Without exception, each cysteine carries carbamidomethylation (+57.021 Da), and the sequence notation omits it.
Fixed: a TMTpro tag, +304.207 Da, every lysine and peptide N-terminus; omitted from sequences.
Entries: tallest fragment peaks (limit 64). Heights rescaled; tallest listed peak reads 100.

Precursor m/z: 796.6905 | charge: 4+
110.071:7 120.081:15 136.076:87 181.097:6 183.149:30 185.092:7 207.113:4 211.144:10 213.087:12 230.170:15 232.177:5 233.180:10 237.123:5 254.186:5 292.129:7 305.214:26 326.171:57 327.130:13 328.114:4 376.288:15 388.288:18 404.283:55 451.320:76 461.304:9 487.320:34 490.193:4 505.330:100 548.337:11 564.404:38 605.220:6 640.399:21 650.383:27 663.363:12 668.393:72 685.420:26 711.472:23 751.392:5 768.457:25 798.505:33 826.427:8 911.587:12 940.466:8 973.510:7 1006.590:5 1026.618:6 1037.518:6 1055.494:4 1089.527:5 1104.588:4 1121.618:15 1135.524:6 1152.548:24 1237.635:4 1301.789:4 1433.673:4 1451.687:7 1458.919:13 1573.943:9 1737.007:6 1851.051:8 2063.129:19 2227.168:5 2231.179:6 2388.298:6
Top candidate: VTYQPLDPDNYDKDLSFIK [firm, 99%]
Chemical formula: C128[13C]21H230N26[15N]6O43
Precursor mass error: +0.2 ppm
Explained intensity: 80%
Bonds covered: 16 of 18
Observed mass: 3182.733 Da
Interpreted peaks: immonium F = 120.081 | immonium Y = 136.076 | internal PL-CO = 183.149 | internal DP-CO = 185.092 | internal PL = 211.144 | internal DP = 213.087 | internal YQ = 292.129 | tag ion = 305.214 | internal PLD = 326.171 | internal PDN = 327.130 | internal DPD = 328.114 | a1 = 376.288 | b1 = 404.283 | y1 = 451.320 | b2-H2O = 487.320 | internal PDNY = 490.193 | b2 = 505.330 | internal DK = 548.337 | y2 = 564.404 | internal PDNYD = 605.220 | a3 = 640.399 | b3-H2O = 650.383 | internal DKD = 663.363 | b3 = 668.393 | y3 = 711.472 | y4 = 798.505 | internal YDKD = 826.427 | y5 = 911.587 | b6 = 1006.590 | y6 = 1026.618 | internal PDNYDK = 1037.518 | b7-NH3 = 1104.588 | b7 = 1121.618 | y7 = 1458.919 | y8 = 1573.943 | y9 = 1737.007 | y10 = 1851.051 | y12 = 2063.129 | y15 = 2388.298

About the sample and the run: The sample was obtained from Rattus norvegicus. Experimental condition: material: hippocampus; time: aged (70 weeks old at start); tmt mix: ethanol gavage and water gavage rats; fraction: 17. The enzyme used for digestion was trypsin. Data were collected on Q Exactive HF.